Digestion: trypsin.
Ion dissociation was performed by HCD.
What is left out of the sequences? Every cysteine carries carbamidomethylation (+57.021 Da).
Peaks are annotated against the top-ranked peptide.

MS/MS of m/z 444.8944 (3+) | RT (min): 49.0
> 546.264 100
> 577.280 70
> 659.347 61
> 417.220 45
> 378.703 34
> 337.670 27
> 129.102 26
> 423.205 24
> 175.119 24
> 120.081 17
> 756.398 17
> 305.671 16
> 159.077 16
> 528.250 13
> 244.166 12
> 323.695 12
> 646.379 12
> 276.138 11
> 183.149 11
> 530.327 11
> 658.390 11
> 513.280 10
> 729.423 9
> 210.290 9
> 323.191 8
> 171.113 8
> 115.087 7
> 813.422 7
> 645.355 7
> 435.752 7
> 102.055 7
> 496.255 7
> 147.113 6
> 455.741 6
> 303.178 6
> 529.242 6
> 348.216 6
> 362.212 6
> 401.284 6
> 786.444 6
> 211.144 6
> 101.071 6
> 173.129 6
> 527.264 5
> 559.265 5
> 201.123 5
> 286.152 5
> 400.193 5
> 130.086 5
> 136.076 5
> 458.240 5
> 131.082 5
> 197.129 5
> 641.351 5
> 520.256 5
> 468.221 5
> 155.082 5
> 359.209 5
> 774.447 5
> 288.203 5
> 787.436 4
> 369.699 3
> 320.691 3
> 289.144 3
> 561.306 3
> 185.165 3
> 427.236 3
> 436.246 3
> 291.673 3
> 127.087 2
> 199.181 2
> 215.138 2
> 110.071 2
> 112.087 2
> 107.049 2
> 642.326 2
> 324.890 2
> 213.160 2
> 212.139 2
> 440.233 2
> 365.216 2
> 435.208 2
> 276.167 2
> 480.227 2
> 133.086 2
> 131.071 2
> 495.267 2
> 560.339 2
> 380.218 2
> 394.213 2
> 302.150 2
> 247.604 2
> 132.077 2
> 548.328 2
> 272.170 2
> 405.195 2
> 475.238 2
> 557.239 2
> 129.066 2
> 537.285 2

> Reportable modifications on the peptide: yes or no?
Yes, record oxidation on M1.

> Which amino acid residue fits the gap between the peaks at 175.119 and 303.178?
They sit 128.059 apart, and that matches glutamine (Q) (residue mass 128.059).

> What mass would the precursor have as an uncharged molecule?
Mass (neutral) 1331.661 Da, computed as (m/z − 1.00728) × 3.

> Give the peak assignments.
imm. Q 101.071, imm. E 102.055, imm. R-NH3 112.087, imm. F 120.081, int. PG-CO 127.087, int. PG 155.082, y1+ 175.119, int. PL-CO 183.149, int. PL 211.144, b2-CH4SO+ 212.139, b2+ 276.138, y2-NH3+ 286.152, b5++ 289.144, int. FPG 302.150, y2+ 303.178, b6++ 337.670, b3-CH4SO+ 359.209, int. PGPL 365.216, y6-H2O++ 369.699, y6++ 378.703, b7++ 394.213, y3-NH3+ 400.193, b3-H2O+ 405.195, y3+ 417.220, b3+ 423.205, y8++ 455.741, b5-CH4SO+ 513.280, b4+ 520.256, y4-H2O+ 528.250, y4-NH3+ 529.242, y4+ 546.264, b5-H2O+ 559.265, b5+ 577.280, y5-NH3+ 642.326, y5+ 659.347, y6+ 756.398, y7+ 813.422

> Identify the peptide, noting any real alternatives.
1. M(ox)KFPGPLENQR - 99%

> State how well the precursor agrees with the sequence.
The error is -3.2 ppm relative to the theoretical m/z of 444.8958.

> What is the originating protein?
Cyclin-I (CCNI, Q14094), residues 1 to 11.